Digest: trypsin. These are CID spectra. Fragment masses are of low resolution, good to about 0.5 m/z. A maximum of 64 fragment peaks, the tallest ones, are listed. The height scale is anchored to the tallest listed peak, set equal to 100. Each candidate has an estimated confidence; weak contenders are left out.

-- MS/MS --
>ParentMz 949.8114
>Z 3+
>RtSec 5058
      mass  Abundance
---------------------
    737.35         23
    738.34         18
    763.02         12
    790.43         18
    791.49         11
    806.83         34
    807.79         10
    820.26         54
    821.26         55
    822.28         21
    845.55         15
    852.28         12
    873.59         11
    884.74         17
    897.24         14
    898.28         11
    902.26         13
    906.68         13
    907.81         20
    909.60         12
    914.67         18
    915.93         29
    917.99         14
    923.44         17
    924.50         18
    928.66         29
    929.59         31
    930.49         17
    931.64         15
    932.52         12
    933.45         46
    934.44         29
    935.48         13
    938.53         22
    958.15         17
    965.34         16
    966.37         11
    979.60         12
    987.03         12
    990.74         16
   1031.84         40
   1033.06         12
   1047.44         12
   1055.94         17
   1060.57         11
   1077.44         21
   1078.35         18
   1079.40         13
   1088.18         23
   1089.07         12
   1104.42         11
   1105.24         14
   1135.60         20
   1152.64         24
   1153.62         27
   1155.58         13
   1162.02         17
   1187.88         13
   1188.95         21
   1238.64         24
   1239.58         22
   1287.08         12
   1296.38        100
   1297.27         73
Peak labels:
| m/z | ion |
|---|---|
| 1296.38 | y23(2+) |
| 820.26 | y15(2+) |
| 933.45 | b8 |
| 1031.84 | y18(2+) |
| 934.44 | b8 iso1 |
| 1152.64 | y20(2+) |
| 1238.64 | y22(2+) |
| 1088.18 | y19(2+) |
| 790.43 | b13(2+) |
| 958.15 | y17(2+) |
| 884.74 | y16(2+) |
| 1155.58 | y11 |
| 873.59 | y8 |
Possible identities:
#1 [Carbamidomethyl]-AQDTAELFFEDVRLPANALLGEENK 55%
#2 another sequence or form 45%